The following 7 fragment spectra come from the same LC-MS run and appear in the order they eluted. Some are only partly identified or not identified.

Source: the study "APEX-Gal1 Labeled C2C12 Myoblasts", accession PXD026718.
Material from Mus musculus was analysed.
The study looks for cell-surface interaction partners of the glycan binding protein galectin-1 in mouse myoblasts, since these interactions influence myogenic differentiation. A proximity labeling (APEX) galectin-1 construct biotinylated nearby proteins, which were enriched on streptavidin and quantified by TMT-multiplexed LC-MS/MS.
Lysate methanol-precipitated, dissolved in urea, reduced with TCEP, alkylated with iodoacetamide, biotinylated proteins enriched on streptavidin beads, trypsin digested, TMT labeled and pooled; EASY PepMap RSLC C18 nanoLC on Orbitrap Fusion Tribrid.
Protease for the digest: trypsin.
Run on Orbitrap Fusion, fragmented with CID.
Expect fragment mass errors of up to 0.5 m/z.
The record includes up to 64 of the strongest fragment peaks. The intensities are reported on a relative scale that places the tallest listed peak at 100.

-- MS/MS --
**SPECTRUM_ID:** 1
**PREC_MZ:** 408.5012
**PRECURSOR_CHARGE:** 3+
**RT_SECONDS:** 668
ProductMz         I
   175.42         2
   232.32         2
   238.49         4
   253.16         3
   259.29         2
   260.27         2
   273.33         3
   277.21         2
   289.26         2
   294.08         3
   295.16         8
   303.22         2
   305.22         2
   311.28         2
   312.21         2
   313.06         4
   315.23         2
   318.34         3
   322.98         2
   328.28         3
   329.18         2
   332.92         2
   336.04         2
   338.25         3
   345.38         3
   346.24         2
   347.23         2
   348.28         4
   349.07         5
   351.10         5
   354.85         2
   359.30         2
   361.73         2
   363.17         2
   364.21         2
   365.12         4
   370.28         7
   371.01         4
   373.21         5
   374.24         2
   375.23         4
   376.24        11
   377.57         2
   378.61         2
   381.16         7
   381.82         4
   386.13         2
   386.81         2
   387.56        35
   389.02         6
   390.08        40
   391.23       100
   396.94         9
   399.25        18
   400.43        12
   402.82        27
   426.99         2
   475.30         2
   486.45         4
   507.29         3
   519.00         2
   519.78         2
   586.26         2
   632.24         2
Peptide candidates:
1) DHM[+15.9949]EGYHYR, 45%
Fragment matches: 338.25: y2 +YR | 475.30: y3 +H | 253.16: b2 +DH | 402.82: precursor-18^3

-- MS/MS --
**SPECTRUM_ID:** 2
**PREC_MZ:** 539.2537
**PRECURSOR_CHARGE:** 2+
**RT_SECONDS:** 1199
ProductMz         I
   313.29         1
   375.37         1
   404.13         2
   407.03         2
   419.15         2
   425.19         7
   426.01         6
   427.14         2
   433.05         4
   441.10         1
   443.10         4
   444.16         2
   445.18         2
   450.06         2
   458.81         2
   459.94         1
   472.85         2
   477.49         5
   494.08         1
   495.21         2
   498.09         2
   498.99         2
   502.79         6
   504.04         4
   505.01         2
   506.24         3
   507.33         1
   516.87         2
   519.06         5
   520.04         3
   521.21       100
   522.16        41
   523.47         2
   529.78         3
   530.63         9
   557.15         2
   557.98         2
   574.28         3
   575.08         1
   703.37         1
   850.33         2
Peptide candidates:
1) LNM[+15.9949]EPNSTR, 50%
Fragment matches: 574.28: y5 | 850.33: y7 +M[+15.9949]E | 504.04: b4 | 557.15: y5-17

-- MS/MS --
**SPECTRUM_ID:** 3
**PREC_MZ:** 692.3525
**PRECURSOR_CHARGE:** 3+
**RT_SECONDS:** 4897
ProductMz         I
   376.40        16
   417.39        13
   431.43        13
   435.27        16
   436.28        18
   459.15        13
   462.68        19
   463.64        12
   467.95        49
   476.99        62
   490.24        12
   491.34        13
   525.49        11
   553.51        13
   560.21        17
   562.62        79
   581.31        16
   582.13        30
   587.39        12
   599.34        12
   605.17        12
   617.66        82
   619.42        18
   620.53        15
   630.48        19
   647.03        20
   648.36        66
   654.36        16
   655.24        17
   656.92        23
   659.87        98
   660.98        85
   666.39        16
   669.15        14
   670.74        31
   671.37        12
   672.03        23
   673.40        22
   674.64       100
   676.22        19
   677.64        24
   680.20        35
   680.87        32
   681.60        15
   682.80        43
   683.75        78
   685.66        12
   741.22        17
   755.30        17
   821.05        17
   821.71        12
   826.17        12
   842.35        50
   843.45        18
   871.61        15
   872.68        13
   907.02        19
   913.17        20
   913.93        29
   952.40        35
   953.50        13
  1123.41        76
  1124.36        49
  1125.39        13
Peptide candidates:
1) FDATC[+57.0215]K[+229.1629]PLASTTQYSR, 99%
Error: +0.0 ppm | Protein match: Myoferlin (Myof, Q69ZN7)
Fragment matches: 654.36: y5 | 755.30: y6 +T | 842.35: y7 +S | 1123.41: y10 +PLA | 562.62: y10^2 | 741.22: y11^2 +K[+229.1629] | 821.05: y12^2 +C[+57.0215] | 871.61: y13^2 +T | 907.02: y14^2 +A | 435.27: b4 | 952.40: b6 +C[+57.0215]K[+229.1629] | 476.99: b6^2 | 525.49: b7^2 +P | 582.13: b8^2 +L | 617.66: b9^2 +A | 826.17: b13^2 | 843.45: y7 isotope | 953.50: b6 isotope | 1124.36: y10 isotope

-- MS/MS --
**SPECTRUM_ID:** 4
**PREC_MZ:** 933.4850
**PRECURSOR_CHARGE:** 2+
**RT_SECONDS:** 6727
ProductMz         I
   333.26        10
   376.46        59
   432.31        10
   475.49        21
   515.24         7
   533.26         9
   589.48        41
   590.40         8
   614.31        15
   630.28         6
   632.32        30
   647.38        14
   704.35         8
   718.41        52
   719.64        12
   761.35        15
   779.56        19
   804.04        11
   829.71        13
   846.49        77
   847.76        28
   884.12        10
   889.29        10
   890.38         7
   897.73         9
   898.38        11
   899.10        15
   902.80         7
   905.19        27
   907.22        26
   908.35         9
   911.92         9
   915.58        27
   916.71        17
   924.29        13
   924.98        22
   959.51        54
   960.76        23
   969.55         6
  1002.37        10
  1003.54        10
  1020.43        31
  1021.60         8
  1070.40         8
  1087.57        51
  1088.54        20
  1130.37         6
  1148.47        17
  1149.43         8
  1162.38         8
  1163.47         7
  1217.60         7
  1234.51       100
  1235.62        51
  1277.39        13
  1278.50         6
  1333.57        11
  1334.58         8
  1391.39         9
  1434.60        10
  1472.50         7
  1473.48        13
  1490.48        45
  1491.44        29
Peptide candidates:
1) VC[+57.0215]GDTVFQLQENVK[+229.1629], 99%
Error: -0.1 ppm | Protein match: Integrin alpha-7 (Itga7, Q61738)
Fragment matches: 376.46: y1 +K[+229.1629] | 475.49: y2 +V | 589.48: y3 +N | 718.41: y4 +E | 846.49: y5 +Q | 959.51: y6 +L | 1087.57: y7 +Q | 1234.51: y8 +F | 1333.57: y9 +V | 1434.60: y10 +T | 804.04: y12^2 +GD | 884.12: y13^2 +C[+57.0215] | 432.31: b4 | 533.26: b5 +T | 632.32: b6 +V | 907.22: b8 +FQ | 1020.43: b9 +L | 1148.47: b10 +Q | 1277.39: b11 +E | 1490.48: b13 +NV | 1217.60: y8-17 | 515.24: b5-18 | 614.31: b6-18 | 761.35: b7-18 | 889.29: b8-18 | 1002.37: b9-18 | 1003.54: b9-17 | 1130.37: b10-18 | 1472.50: b13-18 | 924.29: precursor-18^2 | 590.40: y3 isotope | 908.35: b8 isotope | 1021.60: b9 isotope | 1088.54: y7 isotope | 1149.43: b10 isotope | 1235.62: y8 isotope | 1278.50: b11 isotope | 1334.58: y9 isotope | 1491.44: b13 isotope

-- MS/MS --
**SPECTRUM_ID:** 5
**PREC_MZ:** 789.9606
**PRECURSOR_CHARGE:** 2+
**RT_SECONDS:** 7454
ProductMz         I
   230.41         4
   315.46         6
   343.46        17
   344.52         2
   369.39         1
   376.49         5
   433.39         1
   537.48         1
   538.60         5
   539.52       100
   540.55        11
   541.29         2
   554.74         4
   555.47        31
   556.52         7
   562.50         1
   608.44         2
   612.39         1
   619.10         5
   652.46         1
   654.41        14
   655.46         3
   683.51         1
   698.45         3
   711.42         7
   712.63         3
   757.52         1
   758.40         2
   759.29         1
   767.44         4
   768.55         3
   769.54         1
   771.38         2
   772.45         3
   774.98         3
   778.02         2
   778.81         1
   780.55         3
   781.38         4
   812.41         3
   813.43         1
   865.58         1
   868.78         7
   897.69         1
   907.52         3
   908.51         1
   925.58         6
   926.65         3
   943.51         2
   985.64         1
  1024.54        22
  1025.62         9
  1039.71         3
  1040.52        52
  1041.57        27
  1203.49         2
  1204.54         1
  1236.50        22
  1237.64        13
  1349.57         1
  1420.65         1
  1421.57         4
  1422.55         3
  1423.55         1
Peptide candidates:
1) [+229.1629]-LPDGVTIN[+0.9840]YK[+229.1629], 99%
Error: -0.3 ppm | Protein match: Integrin beta-1 (Itgb1, P09055)
Fragment matches: 376.49: y1 +K[+229.1629] | 539.52: y2 +Y | 654.41: y3 +N[+0.9840] | 767.44: y4 +I | 1024.54: y7 +GVT | 1236.50: y9 +PD | 619.10: y9^2 | 343.46: b1 +[+229.1629]-L | 555.47: b3 +PD | 711.42: b5 +GV | 812.41: b6 +T | 925.58: b7 +I | 1040.52: b8 +N[+0.9840] | 1203.49: b9 +Y | 907.52: b7-18 | 315.46: a1 | 540.55: y2 isotope | 556.52: b3 isotope | 655.46: y3 isotope | 813.43: b6 isotope | 908.51: b7-18 isotope | 926.65: b7 isotope | 1025.62: y7 isotope | 1041.57: b8 isotope | 1204.54: b9 isotope | 1237.64: y9 isotope

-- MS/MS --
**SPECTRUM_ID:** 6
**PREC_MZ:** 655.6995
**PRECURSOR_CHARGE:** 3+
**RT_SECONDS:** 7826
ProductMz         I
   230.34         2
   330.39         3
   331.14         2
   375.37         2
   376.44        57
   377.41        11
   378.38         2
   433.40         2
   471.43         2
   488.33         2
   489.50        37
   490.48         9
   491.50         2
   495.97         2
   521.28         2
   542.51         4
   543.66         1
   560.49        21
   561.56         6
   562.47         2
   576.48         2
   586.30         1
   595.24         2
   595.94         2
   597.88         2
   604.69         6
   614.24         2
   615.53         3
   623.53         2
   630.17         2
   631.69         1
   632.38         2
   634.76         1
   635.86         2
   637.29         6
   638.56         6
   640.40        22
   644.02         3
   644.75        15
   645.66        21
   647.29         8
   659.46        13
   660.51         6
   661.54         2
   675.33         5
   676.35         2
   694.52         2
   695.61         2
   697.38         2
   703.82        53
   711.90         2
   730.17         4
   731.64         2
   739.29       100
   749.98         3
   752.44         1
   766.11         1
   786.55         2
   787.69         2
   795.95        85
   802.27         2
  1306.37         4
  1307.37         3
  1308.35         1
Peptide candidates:
1) NSLGGFVSTQDTVVALK[+229.1629], 80%
Fragment matches: 376.44: y1 +K[+229.1629] | 489.50: y2 +L | 560.49: y3 +A | 659.46: y4 +V | 330.39: y4^2 | 576.48: b6 | 675.33: b7 +V | 703.82: b14^2 | 739.29: b15^2 +A | 471.43: y2-18 | 542.51: y3-18 | 644.75: b13-18^2 | 694.52: b14-18^2 | 786.55: b16-18^2 | 647.29: a7 | 645.66: y10^2 or b13-17^2 | 377.41: y1 isotope | 490.48: y2 isotope | 543.66: y3-18 isotope | 561.56: y3 isotope | 660.51: y4 isotope | 676.35: b7 isotope

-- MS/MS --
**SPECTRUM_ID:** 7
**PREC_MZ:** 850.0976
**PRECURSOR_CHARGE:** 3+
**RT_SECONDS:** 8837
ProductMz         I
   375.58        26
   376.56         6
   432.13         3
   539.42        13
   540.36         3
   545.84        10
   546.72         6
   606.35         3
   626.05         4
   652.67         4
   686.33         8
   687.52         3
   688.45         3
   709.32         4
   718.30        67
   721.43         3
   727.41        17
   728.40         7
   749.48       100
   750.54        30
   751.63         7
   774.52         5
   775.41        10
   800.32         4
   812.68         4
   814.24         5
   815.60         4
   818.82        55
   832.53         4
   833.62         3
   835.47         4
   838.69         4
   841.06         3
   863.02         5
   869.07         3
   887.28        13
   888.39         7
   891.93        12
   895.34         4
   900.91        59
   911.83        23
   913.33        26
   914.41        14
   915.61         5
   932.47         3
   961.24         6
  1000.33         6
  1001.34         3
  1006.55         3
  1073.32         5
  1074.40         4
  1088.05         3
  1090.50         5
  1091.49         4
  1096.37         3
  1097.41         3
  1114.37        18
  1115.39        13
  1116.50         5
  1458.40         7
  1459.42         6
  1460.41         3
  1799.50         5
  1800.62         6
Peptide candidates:
1) WQPDSISVSNPSC[+57.0215]PMIPLYK[+229.1629], 99%
Error: +0.2 ppm | Protein match: Carboxypeptidase M (Cpm, Q80V42)
Fragment matches: 539.42: y2 +YK[+229.1629] | 749.48: y4 +PL | 375.58: y4^2 | 1090.50: y7 +PMI | 545.84: y7^2 | 626.05: y8^2 +C[+57.0215] | 718.30: y10^2 +PS | 818.82: y12^2 +SN | 911.83: y14^2 +SV | 727.41: b6 | 814.24: b7 +S | 913.33: b8 +V | 1000.33: b9 +S | 1114.37: b10 +N | 606.35: b11^2 +P | 895.34: b8-18 | 540.36: y2 isotope | 728.40: b6 isotope | 750.54: y4 isotope | 914.41: b8 isotope | 1001.34: b9 isotope | 1091.49: y7 isotope | 1115.39: b10 isotope